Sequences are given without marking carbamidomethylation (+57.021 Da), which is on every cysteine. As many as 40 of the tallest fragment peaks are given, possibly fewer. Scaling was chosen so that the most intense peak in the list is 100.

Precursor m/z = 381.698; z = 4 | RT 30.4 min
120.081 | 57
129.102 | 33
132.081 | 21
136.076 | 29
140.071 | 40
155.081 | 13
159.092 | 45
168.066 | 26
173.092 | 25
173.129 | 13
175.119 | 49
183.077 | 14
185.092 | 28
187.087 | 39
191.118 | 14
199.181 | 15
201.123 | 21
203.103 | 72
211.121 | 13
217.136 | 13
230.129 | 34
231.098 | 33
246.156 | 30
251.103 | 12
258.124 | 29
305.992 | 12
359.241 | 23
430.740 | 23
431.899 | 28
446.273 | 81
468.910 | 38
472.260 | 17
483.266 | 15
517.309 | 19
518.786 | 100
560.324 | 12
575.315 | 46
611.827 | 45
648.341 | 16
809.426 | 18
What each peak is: 518.786 -> y9^2, 446.273 -> y4, 203.103 -> a2, 175.119 -> y1, 575.315 -> y5, 611.827 -> y10^2, 159.092 -> imm. W, 230.129 -> int(AW-CO), 231.098 -> b2, 246.156 -> y2, 258.124 -> int(AW), 431.899 -> y11^3, 359.241 -> y3, 201.123 -> int(SL), 809.426 -> y7, 483.266 -> y8^2, 173.129 -> int(SL-CO)
Sequence: TEAWARPHESLAR
Chance of being right: 0.99
Modifications: none
Formula: C66H102N22O20
Calculated mass: 1522.7641 Da

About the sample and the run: The sample was prepared from Homo sapiens. Fragmentation technique: HCD.